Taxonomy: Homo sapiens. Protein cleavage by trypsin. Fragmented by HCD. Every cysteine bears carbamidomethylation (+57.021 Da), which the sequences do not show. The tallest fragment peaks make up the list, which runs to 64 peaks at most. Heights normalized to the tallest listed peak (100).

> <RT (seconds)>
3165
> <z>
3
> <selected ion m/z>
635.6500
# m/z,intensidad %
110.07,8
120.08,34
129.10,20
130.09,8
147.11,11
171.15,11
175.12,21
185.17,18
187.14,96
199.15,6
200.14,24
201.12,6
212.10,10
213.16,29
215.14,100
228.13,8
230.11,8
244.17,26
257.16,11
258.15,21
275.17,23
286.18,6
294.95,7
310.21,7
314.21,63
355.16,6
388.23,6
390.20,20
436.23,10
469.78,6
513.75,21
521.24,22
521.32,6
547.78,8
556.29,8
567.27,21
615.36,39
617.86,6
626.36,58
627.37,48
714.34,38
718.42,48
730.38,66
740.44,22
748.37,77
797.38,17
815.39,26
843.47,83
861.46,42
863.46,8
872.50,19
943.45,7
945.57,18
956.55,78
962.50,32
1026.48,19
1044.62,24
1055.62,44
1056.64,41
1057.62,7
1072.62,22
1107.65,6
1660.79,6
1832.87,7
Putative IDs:
* VAHQMFTQTLLNMDQK, strong, 90%
Modifications: none; Chemical formula: C82H133N23O25S2; Monoisotopic mass: 1903.9284 Da; Error: -0.1 ppm; Cleavages seen: 11 of 15; Organism: Homo sapiens; Observed mass: 1903.928 Da
Fragment assignments:
* 748.37 = y6
* 861.46 = y7
* 714.34 = b6
* 120.08 = Imm-F
* 962.50 = y8
* 815.39 = b7
* 275.17 = y2
* 521.24 = y4
* 258.15 = y2-NH3
* 513.75 = b9-H2O²⁺
* 567.27 = b5
* 129.10 = y1-H2O
* 390.20 = y3
* 1026.48 = b9-H2O
* 797.38 = b7-H2O
* 147.11 = y1
* 257.16 = y2-H2O
* 436.23 = b4
* 130.09 = y1-NH3
* 110.07 = Imm-H
* 943.45 = b8